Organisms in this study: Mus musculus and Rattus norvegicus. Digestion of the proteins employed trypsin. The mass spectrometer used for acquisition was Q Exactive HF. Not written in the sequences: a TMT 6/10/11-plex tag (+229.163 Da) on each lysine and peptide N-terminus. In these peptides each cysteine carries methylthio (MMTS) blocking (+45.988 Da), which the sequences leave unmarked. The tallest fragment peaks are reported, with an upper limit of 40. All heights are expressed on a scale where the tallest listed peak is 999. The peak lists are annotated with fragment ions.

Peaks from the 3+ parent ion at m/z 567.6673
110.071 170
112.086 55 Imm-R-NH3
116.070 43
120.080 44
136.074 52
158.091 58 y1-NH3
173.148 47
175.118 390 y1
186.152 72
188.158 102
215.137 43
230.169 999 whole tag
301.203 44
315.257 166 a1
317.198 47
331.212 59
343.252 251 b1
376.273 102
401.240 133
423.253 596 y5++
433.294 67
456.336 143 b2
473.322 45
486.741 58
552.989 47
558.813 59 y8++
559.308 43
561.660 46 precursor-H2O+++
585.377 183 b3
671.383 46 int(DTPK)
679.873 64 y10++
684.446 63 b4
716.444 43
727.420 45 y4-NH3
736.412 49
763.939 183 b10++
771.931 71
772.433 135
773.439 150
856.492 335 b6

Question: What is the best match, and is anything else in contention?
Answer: IIEVGDTPKDR (very high)

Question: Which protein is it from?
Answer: Protein transport protein Sec61 subunit alpha isoform 2 (Sec61a2, Q9JLR1, Mus musculus), residues 99 to 109 (shared; other genes: 4).

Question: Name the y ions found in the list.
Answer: y1, y5, y8 and y10.

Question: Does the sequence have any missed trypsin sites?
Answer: Missed sites: 1, after K9.

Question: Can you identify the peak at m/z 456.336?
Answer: The ion b2 accounts for m/z 456.336: the first 2 residues (II), charge 1+.